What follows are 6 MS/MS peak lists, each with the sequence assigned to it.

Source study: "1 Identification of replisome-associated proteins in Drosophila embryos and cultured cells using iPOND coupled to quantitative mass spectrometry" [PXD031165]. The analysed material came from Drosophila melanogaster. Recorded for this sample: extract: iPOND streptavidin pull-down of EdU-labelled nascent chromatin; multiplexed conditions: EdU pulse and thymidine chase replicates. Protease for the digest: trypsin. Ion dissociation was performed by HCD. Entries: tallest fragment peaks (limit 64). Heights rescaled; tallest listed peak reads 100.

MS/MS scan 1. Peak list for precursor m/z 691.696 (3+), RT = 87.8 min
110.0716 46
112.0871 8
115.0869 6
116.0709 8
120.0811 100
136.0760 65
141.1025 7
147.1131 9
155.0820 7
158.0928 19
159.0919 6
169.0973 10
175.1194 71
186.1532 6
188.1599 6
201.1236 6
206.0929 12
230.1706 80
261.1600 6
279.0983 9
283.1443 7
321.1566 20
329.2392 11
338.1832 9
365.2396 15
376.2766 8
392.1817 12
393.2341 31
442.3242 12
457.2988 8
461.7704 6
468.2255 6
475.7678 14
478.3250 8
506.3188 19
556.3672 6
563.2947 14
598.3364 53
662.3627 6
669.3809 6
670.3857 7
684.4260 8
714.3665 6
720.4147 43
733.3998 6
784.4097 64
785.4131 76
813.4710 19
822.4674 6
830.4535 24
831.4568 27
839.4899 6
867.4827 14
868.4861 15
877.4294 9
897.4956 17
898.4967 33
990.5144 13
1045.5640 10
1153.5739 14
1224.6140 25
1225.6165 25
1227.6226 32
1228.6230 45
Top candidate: [+229.1629]-VLYDFIM[+15.9949]DPAVGPYAR selected as M+1 (95%)
Peaks accounted for:
110.0716 46 ?
112.0871 8 immonium R-NH3
115.0869 6 ?
116.0709 8 ?
120.0811 100 immonium F
136.0760 65 immonium Y
141.1025 7 ?
147.1131 9 ?
155.0820 7 ?
158.0928 19 y_1-NH3
159.0919 6 ?
169.0973 10 ?
175.1194 71 y_1
186.1532 6 ?
188.1599 6 ?
201.1236 6 ?
206.0929 12 ?
230.1706 80 tag ion
261.1600 6 ?
279.0983 9 ?
283.1443 7 ?
321.1566 20 ?
329.2392 11 b_1
338.1832 9 ?
365.2396 15 ?
376.2766 8 ?
392.1817 12 int(LYD)
393.2341 31 ?
442.3242 12 b_2
457.2988 8 ?
461.7704 6 ?
468.2255 6 ?
475.7678 14 ?
478.3250 8 ?
506.3188 19 ?
556.3672 6 ?
563.2947 14 y_5
598.3364 53 ?
662.3627 6 y_6
669.3809 6 ?
670.3857 7 ?
684.4260 8 ?
714.3665 6 ?
720.4147 43 b_4
733.3998 6 y_7
784.4097 64 ?
785.4131 76 ?
813.4710 19 ?
822.4674 6 ?
830.4535 24 y_8
831.4568 27 y_8+i
839.4899 6 a_5
867.4827 14 b_5
868.4861 15 b_5+i
877.4294 9 ?
897.4956 17 ?
898.4967 33 ?
990.5144 13 ?
1045.5640 10 ?
1153.5739 14 ?
1224.6140 25 b_8-H2O
1225.6165 25 b_8-H2O+i
1227.6226 32 ?
1228.6230 45 ?

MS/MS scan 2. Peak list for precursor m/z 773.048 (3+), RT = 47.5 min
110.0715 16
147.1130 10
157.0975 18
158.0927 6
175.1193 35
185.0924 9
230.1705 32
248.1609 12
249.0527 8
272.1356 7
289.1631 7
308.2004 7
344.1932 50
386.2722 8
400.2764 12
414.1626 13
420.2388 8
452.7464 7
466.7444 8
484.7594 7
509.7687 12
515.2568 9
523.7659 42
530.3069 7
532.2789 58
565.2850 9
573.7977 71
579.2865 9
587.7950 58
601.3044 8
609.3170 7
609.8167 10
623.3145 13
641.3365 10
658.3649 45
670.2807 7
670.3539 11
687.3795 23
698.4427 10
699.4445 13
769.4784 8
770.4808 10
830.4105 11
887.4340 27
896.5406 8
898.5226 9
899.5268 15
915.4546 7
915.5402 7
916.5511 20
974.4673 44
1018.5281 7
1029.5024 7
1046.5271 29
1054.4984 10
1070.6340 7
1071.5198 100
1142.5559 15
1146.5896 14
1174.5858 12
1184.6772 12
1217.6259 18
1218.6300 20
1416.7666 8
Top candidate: [+229.1629]-RWDGTSNQAPSGGDQQLNR selected as M+1 (99%)
Peaks accounted for:
110.0715 16 ?
147.1130 10 ?
157.0975 18 int(PS-CO)
158.0927 6 y_1-NH3
175.1193 35 y_1
185.0924 9 int(PS)
230.1705 32 tag ion
248.1609 12 ?
249.0527 8 ?
272.1356 7 y_2-NH3
289.1631 7 y_2
308.2004 7 ?
344.1932 50 b_3^2
386.2722 8 b_1
400.2764 12 ?
414.1626 13 int(PSGGD)
420.2388 8 ?
452.7464 7 ?
466.7444 8 b_6^2
484.7594 7 ?
509.7687 12 ?
515.2568 9 b_7-NH3^2
523.7659 42 b_7^2
530.3069 7 y_4
532.2789 58 ?
565.2850 9 ?
573.7977 71 ?
579.2865 9 b_8-NH3^2
587.7950 58 b_8^2
601.3044 8 ?
609.3170 7 ?
609.8167 10 ?
623.3145 13 b_9^2
641.3365 10 y_5-NH3
658.3649 45 y_5
670.2807 7 ?
670.3539 11 b_3-NH3
687.3795 23 b_3
698.4427 10 ?
699.4445 13 ?
769.4784 8 ?
770.4808 10 ?
830.4105 11 y_7
887.4340 27 y_8
896.5406 8 ?
898.5226 9 ?
899.5268 15 ?
915.4546 7 b_6-NH3
915.5402 7 ?
916.5511 20 ?
974.4673 44 y_9
1018.5281 7 a_7
1029.5024 7 b_7-NH3
1046.5271 29 b_7
1054.4984 10 y_10-NH3
1070.6340 7 ?
1071.5198 100 y_10
1142.5559 15 y_11
1146.5896 14 a_8
1174.5858 12 b_8
1184.6772 12 ?
1217.6259 18 ?
1218.6300 20 ?
1416.7666 8 ?

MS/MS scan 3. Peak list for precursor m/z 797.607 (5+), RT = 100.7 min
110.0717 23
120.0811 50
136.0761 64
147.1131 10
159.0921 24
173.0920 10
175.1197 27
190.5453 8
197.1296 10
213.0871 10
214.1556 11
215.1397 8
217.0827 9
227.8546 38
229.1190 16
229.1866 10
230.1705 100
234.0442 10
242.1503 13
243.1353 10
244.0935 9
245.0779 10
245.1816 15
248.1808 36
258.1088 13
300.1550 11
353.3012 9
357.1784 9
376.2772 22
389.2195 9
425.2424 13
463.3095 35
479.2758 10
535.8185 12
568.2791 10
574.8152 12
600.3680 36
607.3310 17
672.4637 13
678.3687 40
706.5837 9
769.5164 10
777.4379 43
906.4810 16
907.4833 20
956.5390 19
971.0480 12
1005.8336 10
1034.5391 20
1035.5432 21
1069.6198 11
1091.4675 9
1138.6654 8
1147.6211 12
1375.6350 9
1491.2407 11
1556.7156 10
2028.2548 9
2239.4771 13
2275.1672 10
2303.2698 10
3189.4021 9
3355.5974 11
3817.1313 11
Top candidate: [+229.1629]-TFEAVEQLLESASTNADDDEYLQLINEIHSK[+229.1629] selected as M+3 (85%) / another sequence or form (15%)
Peaks accounted for:
110.0717 23 immonium H
120.0811 50 immonium F
136.0761 64 immonium Y
147.1131 10 ?
159.0921 24 ?
173.0920 10 ?
175.1197 27 ?
190.5453 8 ?
197.1296 10 ?
213.0871 10 ?
214.1556 11 ?
215.1397 8 ?
217.0827 9 ?
227.8546 38 ?
229.1190 16 ?
229.1866 10 ?
230.1705 100 tag ion
234.0442 10 ?
242.1503 13 ?
243.1353 10 ?
244.0935 9 ?
245.0779 10 ?
245.1816 15 ?
248.1808 36 ?
258.1088 13 ?
300.1550 11 int(EAV)
353.3012 9 ?
357.1784 9 int(VEQ)
376.2772 22 y_1
389.2195 9 ?
425.2424 13 ?
463.3095 35 y_2
479.2758 10 ?
535.8185 12 ?
568.2791 10 ?
574.8152 12 ?
600.3680 36 y_3
607.3310 17 b_3
672.4637 13 ?
678.3687 40 b_4
706.5837 9 ?
769.5164 10 ?
777.4379 43 b_5
906.4810 16 b_6
907.4833 20 y_13-NH3^2
956.5390 19 y_6
971.0480 12 ?
1005.8336 10 ?
1034.5391 20 b_7
1035.5432 21 b_7+i
1069.6198 11 y_7
1091.4675 9 ?
1138.6654 8 ?
1147.6211 12 b_8
1375.6350 9 ?
1491.2407 11 ?
1556.7156 10 ?
2028.2548 9 ?
2239.4771 13 ?
2275.1672 10 ?
2303.2698 10 ?
3189.4021 9 ?
3355.5974 11 ?
3817.1313 11 ?

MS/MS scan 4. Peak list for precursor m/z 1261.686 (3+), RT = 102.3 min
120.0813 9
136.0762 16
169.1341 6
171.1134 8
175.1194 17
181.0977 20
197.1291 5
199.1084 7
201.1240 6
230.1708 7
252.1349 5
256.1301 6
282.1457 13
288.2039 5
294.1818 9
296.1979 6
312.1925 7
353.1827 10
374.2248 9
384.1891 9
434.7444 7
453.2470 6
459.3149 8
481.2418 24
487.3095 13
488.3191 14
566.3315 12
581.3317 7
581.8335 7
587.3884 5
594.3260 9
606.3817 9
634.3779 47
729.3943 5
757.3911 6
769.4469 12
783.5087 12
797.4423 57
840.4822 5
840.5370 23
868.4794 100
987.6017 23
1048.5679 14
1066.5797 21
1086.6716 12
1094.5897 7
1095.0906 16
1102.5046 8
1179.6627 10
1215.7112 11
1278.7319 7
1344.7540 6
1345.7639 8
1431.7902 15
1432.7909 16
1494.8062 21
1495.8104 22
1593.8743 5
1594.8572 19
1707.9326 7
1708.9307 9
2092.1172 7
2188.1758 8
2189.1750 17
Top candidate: [+229.1629]-GSLFYAPTIVTDVPPSAQLYSEEVFGPVVSIIR selected as M+2 (98%)
Peaks accounted for:
120.0813 9 immonium F
136.0762 16 immonium Y
169.1341 6 int(VP-CO)
171.1134 8 int(PT-CO)
175.1194 17 y_1
181.0977 20 int(PT-H2O)
197.1291 5 int(VP)
199.1084 7 int(PT)
201.1240 6 int(SL)
230.1708 7 tag ion
252.1349 5 ?
256.1301 6 int(PSA)
282.1457 13 int(PPS)
288.2039 5 y_2
294.1818 9 int(VPP)
296.1979 6 int(PVV)
312.1925 7 int(PTI)
353.1827 10 int(PPSA)
374.2248 9 b_2
384.1891 9 int(PSAQ)
434.7444 7 ?
453.2470 6 ?
459.3149 8 a_3
481.2418 24 int(PPSAQ)
487.3095 13 b_3
488.3191 14 y_4
566.3315 12 ?
581.3317 7 ?
581.8335 7 ?
587.3884 5 y_5
594.3260 9 int(PPSAQL)
606.3817 9 a_4
634.3779 47 b_4
729.3943 5 ?
757.3911 6 ?
769.4469 12 a_5
783.5087 12 y_7
797.4423 57 b_5
840.4822 5 a_6
840.5370 23 y_8
868.4794 100 b_6
987.6017 23 y_9
1048.5679 14 b_8-H2O
1066.5797 21 b_8
1086.6716 12 y_10
1094.5897 7 y_20^2
1095.0906 16 y_20^2+i
1102.5046 8 ?
1179.6627 10 b_9
1215.7112 11 y_11
1278.7319 7 b_10
1344.7540 6 y_12
1345.7639 8 y_12+i
1431.7902 15 y_13
1432.7909 16 y_13+i
1494.8062 21 b_12
1495.8104 22 b_12+i
1593.8743 5 b_13
1594.8572 19 y_14
1707.9326 7 y_15
1708.9307 9 y_15+i
2092.1172 7 ?
2188.1758 8 y_20
2189.1750 17 y_20+i

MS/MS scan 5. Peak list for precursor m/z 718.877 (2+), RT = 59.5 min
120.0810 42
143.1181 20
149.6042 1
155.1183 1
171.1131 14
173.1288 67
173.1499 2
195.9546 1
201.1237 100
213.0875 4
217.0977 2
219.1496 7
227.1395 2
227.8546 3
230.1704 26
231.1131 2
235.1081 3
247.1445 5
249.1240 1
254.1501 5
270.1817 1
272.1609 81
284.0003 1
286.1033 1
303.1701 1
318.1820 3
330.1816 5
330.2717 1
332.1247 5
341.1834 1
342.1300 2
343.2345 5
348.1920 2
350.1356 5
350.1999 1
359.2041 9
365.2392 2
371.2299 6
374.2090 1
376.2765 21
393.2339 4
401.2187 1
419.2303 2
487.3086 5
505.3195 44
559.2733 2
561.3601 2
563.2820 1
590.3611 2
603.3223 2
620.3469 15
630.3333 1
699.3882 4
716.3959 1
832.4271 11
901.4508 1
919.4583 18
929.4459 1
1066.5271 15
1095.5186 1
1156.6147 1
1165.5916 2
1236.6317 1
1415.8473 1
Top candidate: TVAVFSDPDEK[+229.1629] (99%)
Peaks accounted for:
120.0810 42 immonium F
143.1181 20 int(VA-CO)
149.6042 1 ?
155.1183 1 ?
171.1131 14 int(VA)
173.1288 67 a_2
173.1499 2 ?
195.9546 1 ?
201.1237 100 b_2
213.0875 4 int(DP)
217.0977 2 int(FS-H2O)
219.1496 7 int(VF-CO)
227.1395 2 ?
227.8546 3 ?
230.1704 26 tag ion
231.1131 2 ?
235.1081 3 int(FS)
247.1445 5 int(VF)
249.1240 1 ?
254.1501 5 b_3-H2O
270.1817 1 int(VAV)
272.1609 81 b_3
284.0003 1 ?
286.1033 1 ?
303.1701 1 ?
318.1820 3 int(AVF)
330.1816 5 ?
330.2717 1 ?
332.1247 5 int(FSD-H2O)
341.1834 1 ?
342.1300 2 int(PDE)
343.2345 5 a_4
348.1920 2 ?
350.1356 5 int(FSD)
350.1999 1 ?
359.2041 9 ?
365.2392 2 ?
371.2299 6 b_4
374.2090 1 ?
376.2765 21 y_1
393.2339 4 ?
401.2187 1 ?
419.2303 2 ?
487.3086 5 y_2-H2O
505.3195 44 y_2
559.2733 2 ?
561.3601 2 ?
563.2820 1 ?
590.3611 2 ?
603.3223 2 y_3-NH3
620.3469 15 y_3
630.3333 1 ?
699.3882 4 y_4-H2O
716.3959 1 ?
832.4271 11 y_5
901.4508 1 y_6-H2O
919.4583 18 y_6
929.4459 1 ?
1066.5271 15 y_7
1095.5186 1 ?
1156.6147 1 ?
1165.5916 2 y_8
1236.6317 1 y_9
1415.8473 1 ?

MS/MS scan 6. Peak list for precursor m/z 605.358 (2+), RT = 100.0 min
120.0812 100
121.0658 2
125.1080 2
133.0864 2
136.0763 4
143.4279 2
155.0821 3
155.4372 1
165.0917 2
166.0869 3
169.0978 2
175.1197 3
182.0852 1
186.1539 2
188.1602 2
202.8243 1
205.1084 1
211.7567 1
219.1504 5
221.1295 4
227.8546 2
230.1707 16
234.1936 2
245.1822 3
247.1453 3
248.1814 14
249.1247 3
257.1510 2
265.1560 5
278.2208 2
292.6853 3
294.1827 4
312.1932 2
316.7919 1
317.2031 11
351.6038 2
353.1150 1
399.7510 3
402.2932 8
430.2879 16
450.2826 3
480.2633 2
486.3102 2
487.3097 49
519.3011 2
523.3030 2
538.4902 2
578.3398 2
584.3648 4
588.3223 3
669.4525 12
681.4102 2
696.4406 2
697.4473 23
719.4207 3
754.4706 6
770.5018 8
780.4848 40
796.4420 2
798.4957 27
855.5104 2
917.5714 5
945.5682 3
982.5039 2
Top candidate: [+229.1629]-SIGPLTFVF (99%)
Peaks accounted for:
120.0812 100 immonium F
121.0658 2 ?
125.1080 2 ?
133.0864 2 ?
136.0763 4 ?
143.4279 2 ?
155.0821 3 int(GP)
155.4372 1 ?
165.0917 2 ?
166.0869 3 y_1
169.0978 2 ?
175.1197 3 ?
182.0852 1 ?
186.1539 2 ?
188.1602 2 ?
202.8243 1 ?
205.1084 1 ?
211.7567 1 ?
219.1504 5 ?
221.1295 4 int(TF-CO)
227.8546 2 ?
230.1707 16 tag ion
234.1936 2 ?
245.1822 3 ?
247.1453 3 y_2-H2O
248.1814 14 ?
249.1247 3 int(TF)
257.1510 2 ?
265.1560 5 y_2
278.2208 2 ?
292.6853 3 ?
294.1827 4 int(PLT-H2O)
312.1932 2 int(PLT)
316.7919 1 ?
317.2031 11 b_1
351.6038 2 ?
353.1150 1 ?
399.7510 3 ?
402.2932 8 a_2
430.2879 16 b_2
450.2826 3 ?
480.2633 2 ?
486.3102 2 ?
487.3097 49 b_3
519.3011 2 ?
523.3030 2 ?
538.4902 2 ?
578.3398 2 ?
584.3648 4 b_4
588.3223 3 ?
669.4525 12 a_5
681.4102 2 ?
696.4406 2 ?
697.4473 23 b_5
719.4207 3 ?
754.4706 6 ?
770.5018 8 a_6
780.4848 40 b_6-H2O
796.4420 2 ?
798.4957 27 b_6
855.5104 2 ?
917.5714 5 a_7
945.5682 3 b_7
982.5039 2 ?